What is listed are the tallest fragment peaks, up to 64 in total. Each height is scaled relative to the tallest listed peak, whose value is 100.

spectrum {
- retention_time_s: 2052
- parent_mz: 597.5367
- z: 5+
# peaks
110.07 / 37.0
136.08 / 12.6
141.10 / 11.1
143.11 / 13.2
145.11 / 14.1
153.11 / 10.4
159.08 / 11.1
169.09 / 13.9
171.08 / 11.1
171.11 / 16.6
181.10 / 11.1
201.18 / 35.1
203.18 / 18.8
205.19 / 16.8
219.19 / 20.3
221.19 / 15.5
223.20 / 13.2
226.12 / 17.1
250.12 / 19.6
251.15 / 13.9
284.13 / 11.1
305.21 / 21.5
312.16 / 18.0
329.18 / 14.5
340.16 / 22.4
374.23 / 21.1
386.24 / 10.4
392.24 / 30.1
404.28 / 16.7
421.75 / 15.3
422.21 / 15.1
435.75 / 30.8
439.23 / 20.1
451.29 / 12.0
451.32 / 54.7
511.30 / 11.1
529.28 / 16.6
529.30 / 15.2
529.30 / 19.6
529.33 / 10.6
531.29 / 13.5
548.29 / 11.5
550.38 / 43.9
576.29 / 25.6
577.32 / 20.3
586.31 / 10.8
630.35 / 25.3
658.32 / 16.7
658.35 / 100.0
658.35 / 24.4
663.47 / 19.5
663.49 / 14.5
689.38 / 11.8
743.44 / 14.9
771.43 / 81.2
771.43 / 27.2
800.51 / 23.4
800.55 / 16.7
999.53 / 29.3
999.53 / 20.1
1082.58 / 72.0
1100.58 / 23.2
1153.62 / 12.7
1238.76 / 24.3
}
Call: [+304.2054]-SHELVETAFPTSAAPAGNVHLVK[+304.2054] [firm, 99%]
Modifications: an iTRAQ 8-plex tag on the N-terminus and an iTRAQ 8-plex tag on K23; Molecular formula: C120[13C]14H215N35[15N]2O39; Monoisotopic mass: 2982.6388 Da; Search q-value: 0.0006; Protein match: KN motif and ankyrin repeat domain-containing protein 2 (KANK2, A0ABI7YVR2); Location: 381-403; Organism: Felis catus; Residues the ladder does not order: F9-A14, P15-V19
Peak identities: 110.07 = imm(H), 141.10 = internal AP-CO, 169.09 = internal AP, 226.12 = internal PAG, 251.15 = internal HL, 305.21 = tag ion, 340.16 = internal PAGN, 392.24 = b_1, 435.75 = b_5(2+), 439.23 = internal PAGNV, 451.32 = y_1, 511.30 = b_2-H2O, 529.30 = b_2, 550.38 = y_2, 576.29 = internal PAGNVH, 577.32 = b_8-H2O(2+), 586.31 = b_8(2+), 630.35 = a_3, 658.35 = b_3, 663.47 = y_3, 771.43 = b_4, 800.55 = y_4, 999.53 = b_6, 1082.58 = b_7-H2O, 1100.58 = b_7, 1153.62 = b_8-H2O, 1238.76 = y_9

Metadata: The sample material stems from Felis catus. The sample: time: 7 days post-infection. Protease: trypsin. Instrument for these spectra: TripleTOF 5600.